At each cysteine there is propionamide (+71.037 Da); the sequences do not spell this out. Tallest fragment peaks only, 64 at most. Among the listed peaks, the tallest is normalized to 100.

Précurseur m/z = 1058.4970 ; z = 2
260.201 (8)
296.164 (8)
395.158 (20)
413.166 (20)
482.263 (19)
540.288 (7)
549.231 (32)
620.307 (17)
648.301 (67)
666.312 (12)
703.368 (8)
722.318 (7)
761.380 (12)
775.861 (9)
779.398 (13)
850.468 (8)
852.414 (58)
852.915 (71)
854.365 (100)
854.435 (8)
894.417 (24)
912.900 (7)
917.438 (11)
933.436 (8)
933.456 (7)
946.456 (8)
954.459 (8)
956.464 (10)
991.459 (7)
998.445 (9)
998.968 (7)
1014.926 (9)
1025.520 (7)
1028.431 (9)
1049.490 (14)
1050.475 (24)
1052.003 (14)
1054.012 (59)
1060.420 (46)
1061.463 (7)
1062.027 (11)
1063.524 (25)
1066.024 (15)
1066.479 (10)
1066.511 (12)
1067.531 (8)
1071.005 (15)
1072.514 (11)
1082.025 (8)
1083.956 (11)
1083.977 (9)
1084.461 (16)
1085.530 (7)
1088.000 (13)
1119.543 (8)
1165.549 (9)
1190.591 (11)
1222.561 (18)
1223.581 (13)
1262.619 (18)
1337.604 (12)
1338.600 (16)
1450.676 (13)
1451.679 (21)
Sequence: EPGEPGVLDGPTLPCCYAR
Certainty: fairly high, 90%
Chemical formula: C91H142N24O30S2 | Precursor error: +1.4 ppm | Bond coverage: 6 of 18 | Protein: Protein bassoon (BSN, Q9UPA5) | Precursor neutral mass: 2114.979 Da
Assignments:
m/z 854.365: y6
m/z 1165.549: y9
m/z 1222.561: y10
m/z 1337.604: y11
m/z 1450.676: y12
m/z 852.414: y15^2
m/z 413.166: b4
m/z 666.312: b7
m/z 779.398: b8
m/z 894.417: b9
m/z 1262.619: b13
m/z 1050.475: y8-H2O
m/z 395.158: b4-H2O
m/z 549.231: b6-H2O
m/z 648.301: b7-H2O
m/z 761.380: b8-H2O
m/z 933.436: b10-H2O
m/z 1049.490: precursor-H2O^2
m/z 482.263: PGVLD internal
m/z 852.915: y15^2 iso1
m/z 1338.600: y11 iso1
m/z 1451.679: y12 iso1

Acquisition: Taxon: Homo sapiens. The sample: material: cerebral cortex; clinical group: chronic traumatic encephalopathy; extract: sarkosyl-insoluble fraction. Digest: trypsin. Spectra were acquired on timsTOF Pro.